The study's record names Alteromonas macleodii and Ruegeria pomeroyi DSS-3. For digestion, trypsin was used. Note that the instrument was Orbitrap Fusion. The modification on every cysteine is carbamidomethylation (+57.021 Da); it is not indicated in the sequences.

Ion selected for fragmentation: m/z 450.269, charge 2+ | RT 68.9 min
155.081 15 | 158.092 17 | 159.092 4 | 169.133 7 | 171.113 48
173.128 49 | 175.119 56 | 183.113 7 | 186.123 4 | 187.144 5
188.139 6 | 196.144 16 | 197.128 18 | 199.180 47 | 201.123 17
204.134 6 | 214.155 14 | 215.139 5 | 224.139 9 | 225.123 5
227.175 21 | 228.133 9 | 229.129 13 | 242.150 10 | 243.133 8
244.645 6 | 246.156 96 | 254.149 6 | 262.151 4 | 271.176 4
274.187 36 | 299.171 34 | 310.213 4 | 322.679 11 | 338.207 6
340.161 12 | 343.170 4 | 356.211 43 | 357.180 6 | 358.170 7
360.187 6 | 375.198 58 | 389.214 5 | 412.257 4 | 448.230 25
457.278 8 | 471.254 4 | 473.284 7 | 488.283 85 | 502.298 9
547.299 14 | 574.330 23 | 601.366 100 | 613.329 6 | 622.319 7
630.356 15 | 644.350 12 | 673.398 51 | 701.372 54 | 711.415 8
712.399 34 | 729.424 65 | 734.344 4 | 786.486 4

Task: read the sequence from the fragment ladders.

Precursor neutral mass is 898.523 Da (m/z 450.269, charge state 2+).

y series, C-terminal end first, starting from the mass of water plus a proton (19.018):
y1 175.119: +156.101 = R
y2 246.156: +71.037 = A
y3 375.198: +129.042 = E
y4 488.283: +113.085 = L/I
y5 601.366: +113.083 = L/I
y6 729.424: +128.058 = Q
Last y ion to whole peptide (MH+): 170.11 = a gap that may be A + V, or G + L/I (this step gives no order)

Series: b; read from: N-terminus; start: a proton (1.007):
b2 171.113: +170.106 = a gap that may be A + V, or G + L/I (this step gives no order)
b3 299.171: +128.058 = Q
b4 412.257: +113.086 = L/I

What the steps support is [gap 170.106]QLLEAR; they leave the rest open. Mass does not tell L from I, so L stands for either.

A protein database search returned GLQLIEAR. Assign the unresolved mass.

Gap 170.106 -> GL (170.106)
The whole peptide comes to 898.524 Da, against 898.523 measured.

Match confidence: very strong, 99%
Ions assigned:
m/z 158.09: y1-NH3
m/z 171.11: b2
m/z 175.12: y1
m/z 199.18: int. LI-CO
m/z 214.16: int. LQ-CO
m/z 215.14: int. IE-CO
m/z 225.12: int. IE-H2O
m/z 227.18: int. LI
m/z 229.13: y2-NH3
m/z 242.15: int. LQ
m/z 243.13: int. IE
m/z 244.65: y4++
m/z 246.16: y2
m/z 271.18: a3
m/z 299.17: b3
m/z 356.21: y6-H2O++
m/z 358.17: y3-NH3
m/z 375.20: y3
m/z 412.26: b4
m/z 471.25: y4-NH3
m/z 488.28: y4
m/z 601.37: y5
m/z 711.42: y6-H2O
m/z 712.40: y6-NH3
m/z 729.42: y6